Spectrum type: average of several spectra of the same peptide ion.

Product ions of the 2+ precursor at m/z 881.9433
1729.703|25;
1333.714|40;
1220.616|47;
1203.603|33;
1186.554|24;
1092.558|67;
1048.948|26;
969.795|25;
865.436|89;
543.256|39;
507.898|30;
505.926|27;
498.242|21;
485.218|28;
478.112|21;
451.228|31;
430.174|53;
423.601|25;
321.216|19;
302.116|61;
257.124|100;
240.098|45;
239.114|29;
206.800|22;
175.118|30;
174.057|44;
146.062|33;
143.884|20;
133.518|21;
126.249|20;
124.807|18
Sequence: [Acetyl]-MQQLQNIIETAFER, 99%
PTMs: acetylation on the N-terminus
Organism: Escherichia coli
Ions assigned: 175.118 -> y1+; 451.228 -> y3+; 865.436 -> y7+; 1092.558 -> y9+; 1220.616 -> y10+; 1333.714 -> y11+; 174.057 -> b1+; 302.116 -> b2+; 430.174 -> b3+; 543.256 -> b4+; 1203.603 -> y10-NH3+; 146.062 -> a1+; 257.124 -> internal QQ

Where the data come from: The material is from Escherichia coli. Peptides were fragmented with HCD.